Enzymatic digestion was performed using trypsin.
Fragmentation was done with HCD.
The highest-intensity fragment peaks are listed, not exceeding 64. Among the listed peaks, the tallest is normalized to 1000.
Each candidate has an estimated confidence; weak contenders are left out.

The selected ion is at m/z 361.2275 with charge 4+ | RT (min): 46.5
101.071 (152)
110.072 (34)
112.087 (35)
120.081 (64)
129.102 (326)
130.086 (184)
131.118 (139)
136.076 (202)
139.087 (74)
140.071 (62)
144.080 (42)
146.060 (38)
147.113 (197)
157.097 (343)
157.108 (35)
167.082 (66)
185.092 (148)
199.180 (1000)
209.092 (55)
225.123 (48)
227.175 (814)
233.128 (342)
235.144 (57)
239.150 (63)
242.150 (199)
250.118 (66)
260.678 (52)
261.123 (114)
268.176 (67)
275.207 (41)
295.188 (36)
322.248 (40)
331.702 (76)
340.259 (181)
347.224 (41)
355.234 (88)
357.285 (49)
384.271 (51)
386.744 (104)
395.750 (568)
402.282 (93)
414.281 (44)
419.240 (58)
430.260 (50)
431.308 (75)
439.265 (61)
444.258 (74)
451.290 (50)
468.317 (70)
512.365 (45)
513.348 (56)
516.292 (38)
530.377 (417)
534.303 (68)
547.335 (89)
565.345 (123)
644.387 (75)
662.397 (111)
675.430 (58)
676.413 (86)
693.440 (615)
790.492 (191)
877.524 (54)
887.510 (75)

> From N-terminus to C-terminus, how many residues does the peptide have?
Length: 12 residues.

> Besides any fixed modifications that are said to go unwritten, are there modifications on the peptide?
No, none to report.

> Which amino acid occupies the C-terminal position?
K (lysine).

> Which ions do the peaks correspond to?
y1 147.113
y2 275.207
y3 431.308
y4 530.377
y5 693.440
y5^2 347.224
y6 790.492
y6^2 395.750
y7 877.524
y7^2 439.265
b2 227.175
b3 340.259
b4 468.317
y1-H2O 129.102
y1-NH3 130.086
y3-NH3 414.281
y4-H2O 512.365
y4-NH3 513.348
y5-NH3 676.413
y7-H2O^2 430.260
b3-H2O 322.248
b4-NH3 451.290
a2 199.180
int. PS-CO 157.097
int. PS-H2O 167.082
int. PS 185.092
int. PY-CO 233.128
int. LQ 242.150
int. PY 261.123
int. LLQ 355.234
int. VRK 384.271
int. YVR 419.240
int. PYVR 516.292
int. YVRK 547.335
int. PYVRK 644.387
imm Q 101.071
imm R-NH3 112.087
imm Y 136.076

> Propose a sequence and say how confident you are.
LLLQPSPYVRKK
Estimated confidence: 0.99
Not ruled out: none

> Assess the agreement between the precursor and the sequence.
Theoretical m/z = 361.2277, thus error = -0.5 ppm.

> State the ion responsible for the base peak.
What appears at m/z 199.180 is a2, namely the first 2 residues (LL), charge 1+, minus CO.